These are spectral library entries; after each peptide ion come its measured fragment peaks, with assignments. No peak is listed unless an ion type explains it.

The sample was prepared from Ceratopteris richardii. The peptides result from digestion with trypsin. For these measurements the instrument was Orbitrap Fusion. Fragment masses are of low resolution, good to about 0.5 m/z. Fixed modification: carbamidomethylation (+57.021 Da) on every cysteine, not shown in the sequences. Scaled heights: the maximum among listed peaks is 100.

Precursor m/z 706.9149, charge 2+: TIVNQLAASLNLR
515.34	36	y4
599.75	31	y11++
602.33	77	y5
603.37	17	y5 13C
652.45	22	b6-NH3
669.51	29	b6
673.40	60	y6
674.50	31	y6 13C
698.08	100	parent-H2O++
744.51	94	y7
745.49	23	y7 13C
793.50	19	b8-H2O
811.59	24	b8
857.55	50	y8
880.49	16	b9-H2O
985.56	24	y9
993.60	16	b10-H2O
1099.61	28	y10
1100.72	18	y10 13C
1198.68	24	y11
Reliability: confident, 99%

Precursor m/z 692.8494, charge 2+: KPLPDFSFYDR
321.29	9	b3-H2O
551.30	3	b5
683.57	100	parent-H2O++
834.32	8	y6
835.47	5	y6 13C
1046.46	37	y8
1047.42	14	y8 13C
1159.58	9	y9
1160.57	5	y9 13C
1210.57	5	b10
1256.60	10	y10
Reliability: fairly confident, 95%

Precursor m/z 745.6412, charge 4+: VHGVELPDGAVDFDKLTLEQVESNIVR
538.06	30	b11++
588.38	35	y5
635.42	18	b6
679.40	63	b19+++
717.33	94	y6
732.31	19	b7
816.47	37	y7
817.48	22	y7 13C
847.28	40	b16++ or b8
897.75	66	b17++
903.08	100	b25+++
944.54	20	y8
953.79	56	y16++
975.58	31	b10
1018.72	46	b19++
1082.86	90	b20++
Reliability: confident, 99%